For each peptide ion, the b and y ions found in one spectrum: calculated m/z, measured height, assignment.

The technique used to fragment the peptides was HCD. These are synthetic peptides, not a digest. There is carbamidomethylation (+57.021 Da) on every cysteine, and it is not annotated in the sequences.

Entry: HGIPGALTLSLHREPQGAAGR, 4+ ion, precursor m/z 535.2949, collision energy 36
175.119 19 y1
195.088 23 b2
308.172 30 b3
360.188 7 y10(3+)
374.215 12 y4
431.236 10 y5
462.246 6 b5
471.249 7 y9(2+)
533.283 45 b6
539.779 38 y10(2+)
559.295 6 y6
596.321 31 y11(2+)
639.837 100 y12(2+)
646.367 17 b7
656.347 17 y7
696.379 55 y13(2+)
746.903 47 y14(2+)
747.415 36 b8
785.390 12 y8
803.445 13 y15(2+)
867.474 7 y17(2+)
916.000 4 y18(2+)

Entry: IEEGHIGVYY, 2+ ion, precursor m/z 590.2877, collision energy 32
182.081 97 y1
243.134 41 b2
345.145 65 y2
368.685 11 b7(2+)
372.177 2 b3
418.219 2 b8(2+)
566.257 62 b5
614.318 5 y5
679.341 36 b6
736.362 68 b7
751.377 7 y6
835.431 100 b8
937.441 24 y8
998.494 23 b9
1066.484 22 y9

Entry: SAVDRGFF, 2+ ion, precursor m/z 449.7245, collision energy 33
159.076 30 b2
166.086 20 y1
258.145 1 b3
313.155 1 y2
370.690 1 y6(2+)
526.277 18 y4
529.273 2 b5
586.294 5 b6
641.304 60 y5
733.363 9 b7
740.373 100 y6
811.410 13 y7

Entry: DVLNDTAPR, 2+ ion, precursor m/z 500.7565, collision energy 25
215.103 78 b2
272.172 16 y2
328.187 18 b3
343.209 14 y3
393.709 51 y7(2+)
442.230 4 b4
443.243 2 y8(2+)
444.257 24 y4
557.257 3 b5
559.283 38 y5
658.304 2 b6
673.326 100 y6
786.410 97 y7

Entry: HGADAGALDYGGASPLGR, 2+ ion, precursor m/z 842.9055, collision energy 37
175.119 18 y1
195.088 84 b2
232.140 7 y2
266.125 22 b3
381.152 41 b4
442.277 23 y4
452.189 17 b5
509.210 9 b6
529.309 12 y5
580.247 18 b7
600.346 3 y6
657.368 7 y7
693.331 6 b8
714.389 28 y8
808.358 13 b9
877.453 100 y9
971.422 3 b10
992.480 29 y10
1105.564 23 y11
1176.601 13 y12
1233.622 33 y13
1243.534 5 b14
1304.659 40 y14
1419.686 20 y15
1490.723 19 y16
1547.745 39 y17

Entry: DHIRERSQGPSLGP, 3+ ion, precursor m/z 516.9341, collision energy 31
116.071 75 y1
173.092 79 y2
253.093 2 b2
286.176 1 y3
511.760 1 b8(2+)
540.271 7 b9(2+)
588.797 1 b10(2+)
632.313 67 b11(2+)
688.855 56 b12(2+)
717.366 100 b13(2+)

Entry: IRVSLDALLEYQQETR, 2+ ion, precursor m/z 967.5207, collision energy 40
175.119 47 y1
270.192 27 b2
276.167 55 y2
369.261 3 b3
405.209 6 y3
434.766 5 b8(2+)
456.293 6 b4
491.308 2 b9(2+)
533.268 8 y4
569.377 5 b5
661.326 6 y5
684.404 100 b6
755.441 19 b7
824.390 35 y6
868.525 32 b8
910.979 5 y15(2+)
953.432 16 y7
981.609 16 b9
1066.516 24 y8
1110.652 39 b10
1179.600 16 y9
1250.638 71 y10
1273.715 10 b11
1365.664 23 y11
1401.774 5 b12
1478.749 8 y12
1529.832 3 b13
1565.781 18 y13
1658.875 3 b14
1664.849 15 y14
1759.922 2 b15

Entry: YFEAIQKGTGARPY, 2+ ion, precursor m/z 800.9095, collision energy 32
182.081 6 y1
279.134 30 y2
311.139 60 b2
425.233 7 y8(2+)
435.235 7 y3
440.182 46 b3
489.262 4 y9(2+)
511.219 55 b4
545.804 5 y10(2+)
563.294 15 y5
581.322 13 y11(2+)
624.303 6 b5
645.844 15 y12(2+)
661.846 7 b12(2+)
664.341 13 y6
710.373 4 b13(2+)
719.378 15 y13(2+)
721.363 100 y7
849.458 56 y8
977.516 84 y9
1090.600 36 y10
1161.637 21 y11
1290.680 20 y12
1322.685 3 b12